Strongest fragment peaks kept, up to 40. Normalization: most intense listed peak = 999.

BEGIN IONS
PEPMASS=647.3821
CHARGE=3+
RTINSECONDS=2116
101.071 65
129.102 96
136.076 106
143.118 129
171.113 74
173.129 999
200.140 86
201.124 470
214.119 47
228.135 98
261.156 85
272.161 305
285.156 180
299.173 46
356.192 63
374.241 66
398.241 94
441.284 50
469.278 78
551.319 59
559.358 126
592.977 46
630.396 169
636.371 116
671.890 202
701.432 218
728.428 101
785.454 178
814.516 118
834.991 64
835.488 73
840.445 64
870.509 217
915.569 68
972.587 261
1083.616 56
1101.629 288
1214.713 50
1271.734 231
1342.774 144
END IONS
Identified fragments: 261.156 y3 +GGK | 374.241 y4 +I | 559.358 y6 +GK | 630.396 y7 +A | 701.432 y8 +A | 814.516 y9 +L | 915.569 y10 +T | 972.587 y11 +G | 1101.629 y12 +E | 551.319 y12^2 | 1214.713 y13 +I | 1271.734 y14 +G | 636.371 y14^2 | 1342.774 y15 +A | 671.890 y15^2 | 728.428 y16^2 +L | 785.454 y17^2 +N | 834.991 y18^2 +V | 870.509 y19^2 +A | 201.124 b2 +TV | 272.161 b3 +A | 129.102 y1-H2O | 1083.616 y12-H2O | 173.129 a2 | 143.118 internal-VA-CO | 171.113 internal-VA | 200.140 internal-NL-CO | 214.119 internal-VN | 228.135 internal-NL | 285.156 internal-AVN | 299.173 internal-NLA | 356.192 internal-NLAG | 398.241 internal-AVNL | 835.488 y18^2 M+1
Candidate peptides:
#1 TVAVNLAGIEGTLAAGKIGGK (99%)
Modified residues: none
Elemental formula: C85H150N24O27
Calculated monoisotopic mass: 1939.1102 Da
Precursor mass error: +7.3 ppm
Share of listed intensity explained: 93%
Organism: Methanococcus maripaludis
Precursor neutral mass: 1939.124 Da
Order not fixed by the main ion series: T1-V2, G16-K17, G19-K21

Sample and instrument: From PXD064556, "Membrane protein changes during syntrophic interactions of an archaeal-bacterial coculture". Species listed for the study: Nitratidesulfovibrio vulgaris str. Hildenborough and Methanococcus maripaludis S2. The sample: treatment: monoculture; material: whole cells; medium: CCMA medium, anaerobic, 37 °C; time: stationary phase. Proteins were digested with trypsin. The spectra come from Orbitrap Exploris 480, and fragmentation was by HCD.